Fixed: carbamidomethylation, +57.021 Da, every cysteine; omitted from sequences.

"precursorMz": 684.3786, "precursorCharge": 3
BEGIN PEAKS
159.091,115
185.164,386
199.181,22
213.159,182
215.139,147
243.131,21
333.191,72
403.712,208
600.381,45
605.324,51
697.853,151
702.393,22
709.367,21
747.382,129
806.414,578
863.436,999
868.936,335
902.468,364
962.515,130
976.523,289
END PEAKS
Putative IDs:
  LVTTYAALELLGPTFQWK	0.90
Mods: none
Matched intensity: 74%
Backbone bonds with an ion: 7 of 17
Source protein: D-alanyl-D-alanine carboxypeptidase (dacB, Q88L37)
Protein's organism: Pseudomonas putida
Labelled peaks: 333.19 [y2] | 709.37 [y5] | 806.41 [y6] | 403.71 [y6 2+] | 863.44 [y7] | 976.52 [y8] | 213.16 [b2] | 962.52 [b9] | 185.16 [a2] | 215.14 [internal LE-CO] | 243.13 [internal LE] | 159.09 [W immonium]

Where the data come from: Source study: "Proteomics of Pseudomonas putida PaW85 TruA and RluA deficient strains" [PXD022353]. The analysed material came from Pseudomonas putida KT2440. Sample conditions: strain: PaW85 (KT2440 isogenic); material: whole cells; genotype: wild type; medium: M9 glucose + casamino acids; time: mid-log phase. Proteins were cut into peptides with trypsin. The measurements were made on LTQ Orbitrap XL.